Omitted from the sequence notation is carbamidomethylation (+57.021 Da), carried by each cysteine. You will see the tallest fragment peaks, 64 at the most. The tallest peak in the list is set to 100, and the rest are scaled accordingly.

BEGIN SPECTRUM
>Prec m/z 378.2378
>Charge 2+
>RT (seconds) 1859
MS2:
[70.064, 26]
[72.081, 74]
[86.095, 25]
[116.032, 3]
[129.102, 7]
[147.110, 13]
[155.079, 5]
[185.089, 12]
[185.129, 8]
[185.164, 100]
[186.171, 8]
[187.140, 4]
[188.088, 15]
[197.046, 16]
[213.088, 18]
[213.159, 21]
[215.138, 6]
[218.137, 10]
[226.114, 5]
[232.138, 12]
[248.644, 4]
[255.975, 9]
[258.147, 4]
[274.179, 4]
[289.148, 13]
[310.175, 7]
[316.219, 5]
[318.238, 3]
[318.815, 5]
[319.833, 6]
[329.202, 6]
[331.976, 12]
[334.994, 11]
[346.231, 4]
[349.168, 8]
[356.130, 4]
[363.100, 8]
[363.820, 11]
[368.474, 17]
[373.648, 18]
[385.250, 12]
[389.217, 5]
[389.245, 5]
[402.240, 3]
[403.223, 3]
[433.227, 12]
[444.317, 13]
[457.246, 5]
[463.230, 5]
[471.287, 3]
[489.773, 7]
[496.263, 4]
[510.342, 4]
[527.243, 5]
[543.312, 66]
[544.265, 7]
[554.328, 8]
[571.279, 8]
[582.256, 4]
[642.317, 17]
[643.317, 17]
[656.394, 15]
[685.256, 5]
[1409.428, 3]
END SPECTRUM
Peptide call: VIGPLEK 90%
Modified residues: none
Elemental formula: C35H62N8O10
Calculated mass: 754.4589 Da
Share of listed intensity explained: 46%
Bonds covered: 3 of 6
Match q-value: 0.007
Residues whose order the peaks leave open: G3-E6
Ion assignments: P immonium = 70.06, V immonium = 72.08, L/I immonium = 86.10, y_1-H2O = 129.10, y_1 = 147.11, GP internal = 155.08, a_2 = 185.16, b_2 = 213.16, y_2-H2O = 258.15, y_5 = 543.31, y_6 = 656.39

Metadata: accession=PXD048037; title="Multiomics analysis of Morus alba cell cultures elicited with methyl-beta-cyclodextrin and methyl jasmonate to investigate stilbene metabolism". The material is from Morus alba. Morus alba cell suspension cultures were elicited with methyl-beta-cyclodextrin plus methyl jasmonate to study stilbene biosynthesis. Elicited and control cultures were sampled over a time course, and label-free proteomics was run at 24, 48 and 72 hours alongside RNA-seq used to reannotate the genome. Conditions of this sample: material: suspension culture cells; extract: total protein, phenol extraction, tryptic digest. The sample was digested using trypsin. Mass spectrometer 6550 iFunnel Q-TOF LC/MS, fragmentation CID.